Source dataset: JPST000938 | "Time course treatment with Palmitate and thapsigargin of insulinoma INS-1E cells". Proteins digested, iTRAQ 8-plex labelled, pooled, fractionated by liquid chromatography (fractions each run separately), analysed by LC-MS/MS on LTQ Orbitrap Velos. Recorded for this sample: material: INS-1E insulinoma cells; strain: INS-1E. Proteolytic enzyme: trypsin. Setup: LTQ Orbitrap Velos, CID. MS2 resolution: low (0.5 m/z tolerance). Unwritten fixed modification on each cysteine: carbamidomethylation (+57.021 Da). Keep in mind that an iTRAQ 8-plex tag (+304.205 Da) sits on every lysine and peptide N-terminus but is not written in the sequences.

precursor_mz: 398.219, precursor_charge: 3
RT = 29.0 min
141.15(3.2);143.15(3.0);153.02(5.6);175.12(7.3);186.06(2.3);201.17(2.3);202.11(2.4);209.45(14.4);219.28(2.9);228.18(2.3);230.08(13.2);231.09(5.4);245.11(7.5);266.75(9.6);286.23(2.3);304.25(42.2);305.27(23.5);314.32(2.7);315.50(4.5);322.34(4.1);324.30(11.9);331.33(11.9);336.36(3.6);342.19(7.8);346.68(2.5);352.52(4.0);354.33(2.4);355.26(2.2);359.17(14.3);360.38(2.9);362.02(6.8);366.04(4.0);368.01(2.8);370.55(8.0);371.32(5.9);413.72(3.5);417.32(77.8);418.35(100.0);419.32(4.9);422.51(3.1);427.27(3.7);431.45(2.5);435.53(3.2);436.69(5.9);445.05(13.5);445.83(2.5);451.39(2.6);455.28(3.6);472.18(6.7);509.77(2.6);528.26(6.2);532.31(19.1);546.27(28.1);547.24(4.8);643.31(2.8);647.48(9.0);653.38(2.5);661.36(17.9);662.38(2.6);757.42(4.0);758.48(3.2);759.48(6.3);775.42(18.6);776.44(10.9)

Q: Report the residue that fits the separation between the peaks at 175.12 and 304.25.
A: The observed gap, 129.13, agrees with the residue mass of glutamate (E), 129.04.

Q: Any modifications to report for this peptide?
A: No, none to report.

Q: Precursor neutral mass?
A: Taking the proton mass 1.00728 off the m/z and then multiplying by 3 gives 1191.635 Da.

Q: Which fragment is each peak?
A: 175.12 -> y1; 304.25 -> y2; 417.32 -> y3; 209.45 -> y3^2+; 546.27 -> y4; 661.36 -> y5; 331.33 -> y5^2+; 775.42 -> y6; 418.35 -> b1; 532.31 -> b2; 266.75 -> b2^2+; 647.48 -> b3; 324.30 -> b3^2+; 286.23 -> y2-18; 419.32 -> b1 isotope; 547.24 -> y4 isotope; 662.38 -> y5 isotope

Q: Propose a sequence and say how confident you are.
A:
1. INDEIER [0.99]

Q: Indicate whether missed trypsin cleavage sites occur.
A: No missed sites.